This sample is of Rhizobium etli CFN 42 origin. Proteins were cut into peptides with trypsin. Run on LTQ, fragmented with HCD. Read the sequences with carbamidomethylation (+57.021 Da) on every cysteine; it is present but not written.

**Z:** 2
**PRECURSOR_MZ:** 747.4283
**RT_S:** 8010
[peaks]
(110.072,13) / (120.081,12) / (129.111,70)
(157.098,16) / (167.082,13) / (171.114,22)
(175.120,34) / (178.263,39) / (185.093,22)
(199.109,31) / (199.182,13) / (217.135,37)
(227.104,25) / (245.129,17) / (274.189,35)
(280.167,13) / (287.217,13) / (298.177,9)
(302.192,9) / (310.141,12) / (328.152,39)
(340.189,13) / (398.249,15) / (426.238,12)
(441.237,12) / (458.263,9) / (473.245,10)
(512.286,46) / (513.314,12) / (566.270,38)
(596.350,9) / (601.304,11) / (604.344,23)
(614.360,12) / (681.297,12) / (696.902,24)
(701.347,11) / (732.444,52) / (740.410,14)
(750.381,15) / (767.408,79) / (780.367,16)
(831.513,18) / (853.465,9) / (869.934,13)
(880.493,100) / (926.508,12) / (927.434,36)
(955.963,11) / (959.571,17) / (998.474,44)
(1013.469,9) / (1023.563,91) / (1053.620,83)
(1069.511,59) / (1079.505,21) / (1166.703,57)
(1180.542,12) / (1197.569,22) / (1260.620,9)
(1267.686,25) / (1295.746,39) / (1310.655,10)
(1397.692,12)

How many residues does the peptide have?
13 residues long.

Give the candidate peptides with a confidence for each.
LLPFPSVTLHDVR (confidence 0.99)

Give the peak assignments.
110.072 H immonium, 120.081 F immonium, 175.120 y1, 199.182 a2, 274.189 y2, 512.286 y9^2+, 740.410 y6, 926.508 y8, 1023.563 y9, 1267.686 y11

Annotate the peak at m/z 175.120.
Ion: y1. m/z: 175.120. Corresponds to the last residue (R), charge 1+.

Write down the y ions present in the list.
y1, y2, y6, y8, y9 and y11.

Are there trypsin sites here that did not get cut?
It has none.

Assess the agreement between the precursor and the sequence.
Compared with the calculated m/z (747.4274), the error amounts to +1.2 ppm.